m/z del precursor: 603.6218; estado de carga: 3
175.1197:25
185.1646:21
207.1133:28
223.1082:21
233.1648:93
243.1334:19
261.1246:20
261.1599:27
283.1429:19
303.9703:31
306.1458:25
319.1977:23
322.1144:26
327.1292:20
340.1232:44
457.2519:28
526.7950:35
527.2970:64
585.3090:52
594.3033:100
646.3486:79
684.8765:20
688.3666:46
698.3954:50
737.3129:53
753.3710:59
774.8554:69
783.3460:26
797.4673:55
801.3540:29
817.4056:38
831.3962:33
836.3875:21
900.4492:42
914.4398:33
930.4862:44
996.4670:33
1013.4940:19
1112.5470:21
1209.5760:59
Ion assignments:
- 233.1648: a2
- 261.1599: b2
- 319.1977: y3
- 322.1144: internal SDH-H2O
- 340.1232: internal SDH
- 737.3129: y6
- 774.8554: y13++
- 831.3962: y14++
- 836.3875: y7
- 1209.5760: y10
Ranking:
- FLSDHPYLVC[Carbamidomethyl]EETAK (99%)
Formula: C81H121N19O26S | Theoretical neutral mass: 1807.8451 Da | Error: -0.8 ppm | Intensity explained: 29% | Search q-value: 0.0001
Likely co-fragmented peptide: LHQYDGSIVVIQNPAR, charge 3, m/z 603.99; its peaks: y1 175.1197, y4 457.2519, y5 585.3090, y6 698.3954, y7 797.4673, b7 801.3540, b8 914.4398

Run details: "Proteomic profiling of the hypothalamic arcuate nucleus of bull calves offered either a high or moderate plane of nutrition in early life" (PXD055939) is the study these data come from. The sample derives from Bos taurus. Experimental condition: material: hypothalamic arcuate nucleus. Digested with trypsin. Tandem mass spectra were obtained on Q Exactive HF by means of HCD fragmentation.